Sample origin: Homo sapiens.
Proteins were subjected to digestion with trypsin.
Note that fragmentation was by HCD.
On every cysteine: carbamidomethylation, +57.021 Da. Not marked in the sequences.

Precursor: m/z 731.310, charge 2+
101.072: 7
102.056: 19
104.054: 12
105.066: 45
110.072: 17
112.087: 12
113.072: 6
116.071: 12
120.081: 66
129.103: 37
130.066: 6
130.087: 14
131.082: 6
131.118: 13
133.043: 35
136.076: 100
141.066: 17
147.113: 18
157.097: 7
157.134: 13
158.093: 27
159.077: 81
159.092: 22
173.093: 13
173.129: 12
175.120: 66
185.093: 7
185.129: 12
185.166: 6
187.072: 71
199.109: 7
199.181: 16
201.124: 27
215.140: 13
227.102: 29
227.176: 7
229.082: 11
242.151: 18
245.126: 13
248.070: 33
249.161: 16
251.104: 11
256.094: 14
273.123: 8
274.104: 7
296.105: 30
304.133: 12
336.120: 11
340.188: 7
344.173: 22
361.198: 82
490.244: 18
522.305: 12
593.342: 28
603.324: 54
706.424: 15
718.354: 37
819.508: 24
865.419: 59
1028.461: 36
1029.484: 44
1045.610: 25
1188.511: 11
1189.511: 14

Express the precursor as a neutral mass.
With 1.00728 as the proton mass, (m/z − 1.00728) × 2 = 1460.605 Da.

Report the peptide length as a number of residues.
11 residues.

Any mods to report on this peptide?
Yes, it has deamidation on N1.

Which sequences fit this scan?
N[Deamidated]ASCYFDIEWR
Probability correct: 99%
Other possibilities: none in contention

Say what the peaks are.
102.056 immonium E, 112.087 immonium R-NH3, 120.081 immonium F, 133.043 immonium C(cam), 136.076 immonium Y, 158.093 y1-NH3, 159.077 a2, 159.092 immonium W, 175.120 y1, 187.072 b2, 248.070 internal SC, 256.094 b3-H2O, 274.104 b3, 344.173 y2-NH3, 361.198 y2, 490.244 y3, 603.324 y4, 718.354 y5, 865.419 y6, 1188.511 y8, 1189.511 y8+i